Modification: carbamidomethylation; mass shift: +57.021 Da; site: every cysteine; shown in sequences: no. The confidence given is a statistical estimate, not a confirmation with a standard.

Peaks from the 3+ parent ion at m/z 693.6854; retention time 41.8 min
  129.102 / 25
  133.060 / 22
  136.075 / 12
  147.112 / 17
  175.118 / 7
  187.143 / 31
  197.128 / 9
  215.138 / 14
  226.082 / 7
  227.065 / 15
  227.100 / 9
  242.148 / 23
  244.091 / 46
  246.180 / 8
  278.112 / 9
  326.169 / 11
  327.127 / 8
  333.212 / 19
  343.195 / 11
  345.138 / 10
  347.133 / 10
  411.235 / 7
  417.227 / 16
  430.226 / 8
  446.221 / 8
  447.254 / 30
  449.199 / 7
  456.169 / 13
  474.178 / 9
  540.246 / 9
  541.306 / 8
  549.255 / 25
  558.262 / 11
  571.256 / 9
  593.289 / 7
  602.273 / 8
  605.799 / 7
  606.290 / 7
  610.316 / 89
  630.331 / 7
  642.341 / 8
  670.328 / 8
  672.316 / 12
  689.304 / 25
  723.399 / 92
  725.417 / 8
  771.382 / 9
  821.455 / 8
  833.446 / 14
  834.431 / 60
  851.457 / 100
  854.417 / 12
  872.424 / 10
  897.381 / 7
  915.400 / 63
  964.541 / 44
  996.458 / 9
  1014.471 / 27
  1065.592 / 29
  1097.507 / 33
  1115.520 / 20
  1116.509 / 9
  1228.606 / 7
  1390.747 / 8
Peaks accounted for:
- 147.112: y1 +K
- 246.180: y2 +V
- 333.212: y3 +S
- 447.254: y4 +N
- 610.316: y5 +Y
- 723.399: y6 +L
- 851.457: y7 +Q
- 964.541: y8 +L
- 1065.592: y9 +T
- 1390.747: y12 +PEV
- 244.091: b2 +N(deam)Q
- 345.138: b3 +T
- 474.178: b4 +E
- 602.273: b5 +K
- 689.304: b6 +S
- 915.400: b8 +PE
- 1014.471: b9 +V
- 1115.520: b10 +T
- 558.262: b10++
- 1228.606: b11 +L
- 129.102: y1-H2O
- 430.226: y4-NH3
- 593.289: y5-NH3
- 833.446: y7-H2O
- 834.431: y7-NH3
- 417.227: y7-H2O++
- 226.082: b2-H2O
- 227.065: b2-NH3
- 327.127: b3-H2O
- 456.169: b4-H2O
- 897.381: b8-H2O
- 449.199: b8-H2O++
- 996.458: b9-H2O
- 1097.507: b10-H2O
- 549.255: b10-H2O++
- 605.799: b11-H2O++
- 606.290: b11-NH3++
- 187.143: int(TL-CO)
- 197.128: int(TL-H2O)
- 215.138: int(TL)
- 227.100: int(PE)
- 242.148: int(LQ)
- 278.112: int(YN)
- 326.169: int(PEV)
- 343.195: int(TLQ)
- 446.221: int(TEKS)
- 136.075: imm Y
Sequence: N(deam)QTEKSPEVTLQLYNSVK [highly likely]; NQ(deam)TEKSPEVTLQLYNSVK [less likely]
The fragments leave the site open.
Modified residues: deamidation on N1 | Matched intensity: 87% | Protein's organism: Homo sapiens

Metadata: The sample was obtained from Homo sapiens. Cleaved with trypsin. Frag. method: HCD.